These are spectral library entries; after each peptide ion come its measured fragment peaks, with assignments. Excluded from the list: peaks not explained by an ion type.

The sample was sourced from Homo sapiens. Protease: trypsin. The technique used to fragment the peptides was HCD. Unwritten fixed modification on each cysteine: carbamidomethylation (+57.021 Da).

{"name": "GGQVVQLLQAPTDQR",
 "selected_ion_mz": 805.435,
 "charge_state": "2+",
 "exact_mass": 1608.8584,
 "mass": [101.071,115.050,175.119,186.087,199.145,228.135,242.149,243.109,297.156,303.177,314.182,327.204,341.218,342.177,410.242,413.251,424.216,440.285,441.244,552.281,569.304,599.279,616.304,665.360,682.388,687.342,795.476,797.391,798.378,815.400,928.484,1041.569,1151.613,1169.627,1268.696],
 "intensity": [42,10,17,6,8,16,7,84,17,100,20,10,11,67,8,11,9,6,17,6,9,7,83,7,16,78,9,9,24,50,74,46,6,48,31],
 "ann": ["Q immonium","b2","y1","GQ internal","VV internal","QV internal","QL internal","b3","QAP internal","y2","a4","QVV internal","VQL internal","b4","LQAP internal","a5","b5-NH3","VVQL internal","b5","b6-NH3","b6","y5-NH3","y5","b7-NH3","b7","y6","b8","y7-H2O","y7-NH3","y7","y8","y9","y10-H2O","y10","y11"]}
Estimated confidence: high, 99%